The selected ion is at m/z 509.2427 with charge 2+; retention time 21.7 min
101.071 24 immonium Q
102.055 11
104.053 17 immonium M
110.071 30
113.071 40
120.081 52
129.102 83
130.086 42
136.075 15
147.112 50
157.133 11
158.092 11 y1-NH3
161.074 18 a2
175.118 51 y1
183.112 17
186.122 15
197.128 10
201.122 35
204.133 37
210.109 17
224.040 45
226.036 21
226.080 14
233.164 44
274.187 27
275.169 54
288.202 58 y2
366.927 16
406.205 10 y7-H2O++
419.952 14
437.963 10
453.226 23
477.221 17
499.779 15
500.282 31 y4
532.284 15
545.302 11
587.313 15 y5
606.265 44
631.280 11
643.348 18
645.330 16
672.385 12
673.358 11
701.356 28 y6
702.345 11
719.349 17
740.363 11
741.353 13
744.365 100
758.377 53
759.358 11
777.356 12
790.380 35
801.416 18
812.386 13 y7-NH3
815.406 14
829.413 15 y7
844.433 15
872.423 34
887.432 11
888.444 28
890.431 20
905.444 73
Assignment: GMQNSPDLR, 99%
Modifications: none
Precursor error: -0.1 ppm
Cleavages seen: 6 of 8
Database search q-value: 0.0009
Neutral mass: 1016.471 Da
Probably mixed in: LFDRPDAGK/2 at m/z 509.77, with 147.112 y1 | 204.133 y2 | 275.169 y3 | 532.284 b4 | 643.348 y6 | 744.365 b6 | 758.377 y7 | 815.406 b7 | 872.423 b8 | 905.444 y8

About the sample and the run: Proteins were digested with trypsin. Recorded on Q Exactive HF.